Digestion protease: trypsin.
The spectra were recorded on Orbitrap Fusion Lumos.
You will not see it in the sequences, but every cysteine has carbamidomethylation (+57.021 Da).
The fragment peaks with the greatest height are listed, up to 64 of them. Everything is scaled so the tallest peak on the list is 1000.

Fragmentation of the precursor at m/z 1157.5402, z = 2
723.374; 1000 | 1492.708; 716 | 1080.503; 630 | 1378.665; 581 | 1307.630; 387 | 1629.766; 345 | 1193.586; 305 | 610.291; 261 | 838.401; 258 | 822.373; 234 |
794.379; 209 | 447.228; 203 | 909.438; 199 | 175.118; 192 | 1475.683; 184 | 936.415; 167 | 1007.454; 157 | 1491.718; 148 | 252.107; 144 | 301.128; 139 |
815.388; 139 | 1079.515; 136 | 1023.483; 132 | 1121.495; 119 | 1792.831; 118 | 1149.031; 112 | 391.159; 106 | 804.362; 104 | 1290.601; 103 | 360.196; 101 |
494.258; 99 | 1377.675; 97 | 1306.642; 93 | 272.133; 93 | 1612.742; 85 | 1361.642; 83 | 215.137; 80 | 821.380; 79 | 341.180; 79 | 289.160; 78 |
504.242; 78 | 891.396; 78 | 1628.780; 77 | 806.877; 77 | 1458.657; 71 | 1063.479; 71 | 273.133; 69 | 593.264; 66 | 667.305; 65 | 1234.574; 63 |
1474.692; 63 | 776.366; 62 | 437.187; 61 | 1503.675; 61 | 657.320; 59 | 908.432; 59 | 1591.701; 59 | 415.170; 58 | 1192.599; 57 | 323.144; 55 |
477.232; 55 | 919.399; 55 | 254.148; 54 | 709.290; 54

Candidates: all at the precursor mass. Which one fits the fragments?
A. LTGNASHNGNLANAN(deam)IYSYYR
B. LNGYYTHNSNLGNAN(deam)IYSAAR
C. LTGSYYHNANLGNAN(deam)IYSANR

The peptide is LTGSYYHNANLGNAN(deam)IYSANR (C). Ion matches (b and y): 3 for A, 1 for B and 24 for C.

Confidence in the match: 0.99
Explained peaks:
175.118,y1
215.137,b2
252.107,HN internal
254.148,b3-18
272.133,y2-17
273.133,YH-28 internal
289.160,y2
301.128,YH internal
323.144,HNA internal
341.180,b4-18
360.196,y3
415.170,YHN internal
437.187,HNAN internal
447.228,y4
504.242,b5-18
593.264,y5-17
610.291,y5
667.305,b6-18
723.374,y6
794.379,a7
804.362,b7-18
806.877,y15-17^2
815.388,y15^2
821.380,y7-17
822.373,b7
838.401,y7
909.438,y8
936.415,b8
1007.454,b9
1023.483,y9
1063.479,y10-17
1080.503,y10
1121.495,b10
1149.031,p-17^2
1193.586,y11
1234.574,b11
1290.601,y12-17
1307.630,y12
1361.642,y13-17
1378.665,y13
1458.657,b14-18
1474.692,y14-18
1475.683,y14-17
1492.708,y14
1591.701,b15
1612.742,y15-17
1629.766,y15
1792.831,y16